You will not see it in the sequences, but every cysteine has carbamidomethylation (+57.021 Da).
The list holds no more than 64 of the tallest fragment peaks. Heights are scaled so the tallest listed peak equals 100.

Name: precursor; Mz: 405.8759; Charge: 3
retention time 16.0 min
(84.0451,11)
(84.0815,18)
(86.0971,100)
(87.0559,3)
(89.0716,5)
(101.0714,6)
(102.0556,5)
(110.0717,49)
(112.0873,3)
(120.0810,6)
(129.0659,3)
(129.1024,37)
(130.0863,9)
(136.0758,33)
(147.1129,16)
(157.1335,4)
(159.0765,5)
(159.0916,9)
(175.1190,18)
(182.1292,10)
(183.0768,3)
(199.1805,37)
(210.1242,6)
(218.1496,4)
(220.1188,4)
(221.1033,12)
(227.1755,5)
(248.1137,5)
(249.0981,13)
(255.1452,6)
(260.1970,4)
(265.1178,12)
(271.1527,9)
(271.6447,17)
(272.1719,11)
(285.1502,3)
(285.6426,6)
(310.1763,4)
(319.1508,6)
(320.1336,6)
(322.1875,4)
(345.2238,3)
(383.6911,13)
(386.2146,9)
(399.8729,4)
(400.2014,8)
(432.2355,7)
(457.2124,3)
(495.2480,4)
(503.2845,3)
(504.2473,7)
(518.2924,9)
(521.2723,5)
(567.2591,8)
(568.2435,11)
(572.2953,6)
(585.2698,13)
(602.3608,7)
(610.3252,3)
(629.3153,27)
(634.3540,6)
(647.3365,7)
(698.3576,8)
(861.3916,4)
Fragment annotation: y1 +R 175.1190; y2 +P 272.1719; y3 +N 386.2146; y4 +W 572.2953; y5 +G 629.3153; y6^2 +H 383.6911; y2-NH3 255.1452; b2-H2O 248.1137; b2-NH3 249.0981; b3-H2O 319.1508; b3-NH3 320.1336; b4-H2O 432.2355; b5-H2O^2 285.1502; b5-NH3^2 285.6426; a1 101.0714; precursor-H2O^3 399.8729; precursor-NH3^3 400.2014; internal-HAL 322.1875; immonium Q-NH3 84.0451; immonium L/I 86.0971; immonium N 87.0559; immonium H 110.0717; immonium R-NH3 112.0873; immonium W 159.0916
Proposed peptide: QHALHGWNPR [confident]
Modifications: none; Chemical formula: C54H78N20O13; Share of listed intensity explained: 47%; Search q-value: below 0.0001; Protein match: Non-ribosomal peptide synthetase/polyketide synthase (MXAN_3779, Q1D5W2); Protein positions: 1140-1149; Taxon: Myxococcus xanthus; Order not fixed by the main ion series: Q1-L4

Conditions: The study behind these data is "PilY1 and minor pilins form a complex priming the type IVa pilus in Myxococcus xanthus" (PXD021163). The sample was obtained from Myxococcus xanthus DK 1622. Sample details: strain: DK1622 derivative. The digesting enzyme was trypsin. Instrument = Q Exactive.